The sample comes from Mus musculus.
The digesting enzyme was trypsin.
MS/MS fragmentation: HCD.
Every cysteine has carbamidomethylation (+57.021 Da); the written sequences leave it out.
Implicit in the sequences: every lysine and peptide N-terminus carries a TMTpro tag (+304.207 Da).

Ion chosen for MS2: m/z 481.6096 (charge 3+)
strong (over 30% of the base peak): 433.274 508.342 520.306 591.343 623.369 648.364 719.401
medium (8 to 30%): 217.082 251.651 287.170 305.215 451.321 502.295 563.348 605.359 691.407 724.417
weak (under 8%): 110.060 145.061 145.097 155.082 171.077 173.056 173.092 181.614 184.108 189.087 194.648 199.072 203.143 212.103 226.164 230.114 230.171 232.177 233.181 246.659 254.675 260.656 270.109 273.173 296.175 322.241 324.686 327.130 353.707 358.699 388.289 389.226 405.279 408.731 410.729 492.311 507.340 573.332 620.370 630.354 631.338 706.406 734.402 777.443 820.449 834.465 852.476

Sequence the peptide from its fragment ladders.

The neutral mass is 1441.807 Da for the 3+ precursor at m/z 481.6096.

Starting from water plus a proton (19.018), the y series reads from the C-terminus:
y1 451.321: +432.303 = K(+304.21)
y2 508.342: +57.021 = G
y3 623.369: +115.027 = maybe D
y4 724.417: +101.048 = T
y ion 852.476: +128.059 = a gap consistent with Q, or A + G
Interval from the last y ion to the full peptide (MH+): 590.34 = a gap (residues unknown)

b series, read from the N-terminus, starting from a proton (1.007):
b1 433.274: +432.267 = Q with the terminal +304.21
b2 520.306: +87.032 = S
b3 591.343: +71.037 = A
b4 648.364: +57.021 = G
b5 719.401: +71.037 = A
b6 820.449: +101.048 = T
Step from the last b ion to MH+ less water: 604.35 = a gap (residues unknown)

The steps fix QSAGAT[gap 115.027]GK, where a mass stands for residues that they leave open.

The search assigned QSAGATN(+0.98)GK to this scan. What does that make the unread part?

Gap 115.027 -> N(+0.98) (115.027)
Whole peptide: calculated 1441.802 Da, measured 1441.807.

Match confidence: 99%
Peak identities:
| m/z | ion |
|---|---|
| 648.36 | b4 |
| 508.34 | y2 |
| 623.37 | y3 |
| 520.31 | b2 |
| 433.27 | b1 |
| 719.40 | b5 |
| 591.34 | b3 |
| 451.32 | y1 |
| 502.30 | b2-H2O |
| 691.41 | a5 |
| 305.22 | intact tag |
| 724.42 | y4 |
| 563.35 | a3 |
| 605.36 | y3-H2O |
| 217.08 | int. TN(+0.98) |
| 573.33 | b3-H2O |
| 189.09 | int. TN(+0.98)-CO |
| 492.31 | a2 |
| 199.07 | int. TN(+0.98)-H2O |
| 405.28 | a1 |
| 353.71 | y4-H2O++ |
| 212.10 | int. GAT-H2O |
| 230.11 | int. GAT |
| 706.41 | y4-H2O |
| 834.47 | y6-H2O |
| 173.09 | int. AT |
| 145.10 | int. AT-CO |
| 620.37 | a4 |
| 389.23 | y5-H2O++ |
| 173.06 | int. N(+0.98)G |
| 155.08 | int. AT-H2O |
| 254.68 | y2++ |
| 630.35 | b4-H2O |
| 145.06 | int. N(+0.98)G-CO |
| 777.44 | y5-H2O |
| 852.48 | y6 |
| 226.16 | y1++ |
| 631.34 | b4-NH3 |
| 820.45 | b6 |